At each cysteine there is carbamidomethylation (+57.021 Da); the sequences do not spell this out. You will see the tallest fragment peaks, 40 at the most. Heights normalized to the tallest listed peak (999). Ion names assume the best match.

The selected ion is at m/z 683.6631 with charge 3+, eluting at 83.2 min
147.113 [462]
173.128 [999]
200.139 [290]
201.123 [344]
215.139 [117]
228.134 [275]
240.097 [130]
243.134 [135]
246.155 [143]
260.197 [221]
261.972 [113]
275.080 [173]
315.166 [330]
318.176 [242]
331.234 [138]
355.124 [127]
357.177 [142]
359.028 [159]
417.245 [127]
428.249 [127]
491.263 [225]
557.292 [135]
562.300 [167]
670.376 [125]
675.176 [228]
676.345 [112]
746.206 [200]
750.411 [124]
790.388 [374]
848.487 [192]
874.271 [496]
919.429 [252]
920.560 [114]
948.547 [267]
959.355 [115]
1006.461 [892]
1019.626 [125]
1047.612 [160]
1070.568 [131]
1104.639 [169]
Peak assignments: 147.113 (y1) | 260.197 (y2) | 331.234 (y3) | 491.263 (y4) | 562.300 (y5) | 676.345 (y6) | 790.388 (y7) | 919.429 (y8) | 1006.461 (y9) | 201.123 (b2) | 315.166 (b3) | 428.249 (b4) | 557.292 (b5) | 670.376 (b6) | 173.128 (a2) | 200.139 (internal-LN-CO) | 215.139 (internal-IE-CO) | 228.134 (internal-LN) | 243.134 (internal-IE) | 275.080 (internal-CN) | 357.177 (internal-NIE)
Call: SLNIELCNVSENNACALK, 99%
Modifications: only the fixed ones
Error: +0.4 ppm
Cleavages seen: 14 of 17
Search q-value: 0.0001
Residues whose order the peaks leave open: S1-L2, C7-V9

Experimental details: Sample details: organism: Helicobacter pylori. Enzymatic digestion was performed using trypsin.